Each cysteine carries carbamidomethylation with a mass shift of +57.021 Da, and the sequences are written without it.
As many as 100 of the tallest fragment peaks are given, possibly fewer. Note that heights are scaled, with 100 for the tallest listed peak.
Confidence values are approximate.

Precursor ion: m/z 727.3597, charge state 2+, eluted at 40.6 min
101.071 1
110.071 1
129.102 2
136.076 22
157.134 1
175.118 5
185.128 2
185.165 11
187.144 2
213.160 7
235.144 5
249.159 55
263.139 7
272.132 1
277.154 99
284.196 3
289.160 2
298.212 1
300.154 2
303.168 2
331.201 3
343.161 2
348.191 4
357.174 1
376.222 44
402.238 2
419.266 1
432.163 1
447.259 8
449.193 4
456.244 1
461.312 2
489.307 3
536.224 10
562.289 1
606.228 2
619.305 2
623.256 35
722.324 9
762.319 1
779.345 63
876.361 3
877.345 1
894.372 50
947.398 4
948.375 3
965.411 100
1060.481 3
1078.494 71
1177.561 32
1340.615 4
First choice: IYVIADGVSSCNR
How sure: very high
Alternatives: -
Elemental formula: C61H100N18O21S; Calculated mass: 1452.7031 Da; Matched intensity: 97%; Bonds covered: 12 of 12; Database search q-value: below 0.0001; Source protein: Isochorismatase-like domain-containing protein (SMACR_02264, A0A8S8ZE93); Taxon: Sordaria macrospora; Measured neutral mass: 1452.705 Da
Labelled peaks: 136.076 Imm-Y; 157.134 IA-CO internal; 175.118 y1; 185.128 IA internal; 185.165 VI-CO internal; 213.160 VI internal; 235.144 YV-CO internal; 249.159 a2; 263.139 YV internal; 272.132 y2-NH3; 277.154 b2; 284.196 VIA internal; 289.160 y2; 300.154 IAD internal; 343.161 ADGV internal; 357.174 IADG internal; 376.222 b3; 432.163 y3-NH3; 447.259 YVIA internal; 449.193 y3; 461.312 a4; 489.307 b4; 536.224 y4; 606.228 y5-NH3; 623.256 y5; 722.324 y6; 762.319 y7-NH3; 779.345 y7; 876.361 y8-H2O; 877.345 y8-NH3; 894.372 y8; 947.398 y9-H2O; 948.375 y9-NH3; 965.411 y9; 1060.481 y10-H2O; 1078.494 y10; 1177.561 y11; 1340.615 y12

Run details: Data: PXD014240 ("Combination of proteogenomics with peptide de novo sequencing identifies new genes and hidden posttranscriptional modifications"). Origin (species): Sordaria macrospora. Conditions of this sample: strain: R19027 (wild type); genotype: wild type; genome: PRJNA391581; material: mycelium; time: 7 days; medium: BMM liquid medium; method: trypsin digestion, pH 8. The peptides result from digestion with trypsin.